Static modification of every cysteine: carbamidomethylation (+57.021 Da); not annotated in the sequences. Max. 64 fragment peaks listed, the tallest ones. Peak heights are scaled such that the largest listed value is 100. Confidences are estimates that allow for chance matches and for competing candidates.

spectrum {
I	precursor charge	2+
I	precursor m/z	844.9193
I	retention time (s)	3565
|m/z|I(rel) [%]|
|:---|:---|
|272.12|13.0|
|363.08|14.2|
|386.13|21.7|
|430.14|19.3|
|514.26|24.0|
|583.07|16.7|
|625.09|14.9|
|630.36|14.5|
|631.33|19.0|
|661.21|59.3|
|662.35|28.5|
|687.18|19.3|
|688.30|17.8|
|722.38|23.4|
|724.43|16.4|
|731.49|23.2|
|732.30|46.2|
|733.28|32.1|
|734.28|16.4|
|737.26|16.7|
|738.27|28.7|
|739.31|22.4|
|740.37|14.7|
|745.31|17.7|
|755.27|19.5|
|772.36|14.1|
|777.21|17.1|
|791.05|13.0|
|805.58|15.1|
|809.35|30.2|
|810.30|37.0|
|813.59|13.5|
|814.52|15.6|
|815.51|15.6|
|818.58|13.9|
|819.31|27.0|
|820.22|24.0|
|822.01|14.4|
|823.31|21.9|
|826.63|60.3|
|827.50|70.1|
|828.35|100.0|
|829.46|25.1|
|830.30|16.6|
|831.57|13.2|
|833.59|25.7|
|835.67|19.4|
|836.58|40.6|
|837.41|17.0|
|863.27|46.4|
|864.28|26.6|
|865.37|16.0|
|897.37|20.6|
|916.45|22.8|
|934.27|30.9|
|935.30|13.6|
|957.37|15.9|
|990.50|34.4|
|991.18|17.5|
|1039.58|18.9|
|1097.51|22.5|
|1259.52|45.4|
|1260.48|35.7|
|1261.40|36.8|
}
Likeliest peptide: IMANPDLAMAFQNPR
P(correct): 0.95
Calculated mass: 1687.8174 Da; Intensity explained: 34%; Backbone bonds with an ion: 8 of 14; Observed mass: 1687.824 Da; Stretches of unproven order: I1-N4, P5-L7, P14-R15
What each peak is: 272.12 -> y2, 386.13 -> y3, 430.14 -> b4, 514.26 -> y4, 625.09 -> b6-17, 630.36 -> y11^2, 661.21 -> y5, 662.35 -> y5 M+1, 732.30 -> y6, 737.26 -> b7-18, 738.27 -> b7-17, 755.27 -> b7, 809.35 -> b8-17, 863.27 -> y7, 864.28 -> y7 M+1, 934.27 -> y8, 935.30 -> y8 M+1, 957.37 -> b9, 1259.52 -> y11, 1260.48 -> y11 M+1

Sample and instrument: Digestion was done with trypsin. Spectra were acquired by CID fragmentation. MS2 resolution: low (0.5 m/z tolerance).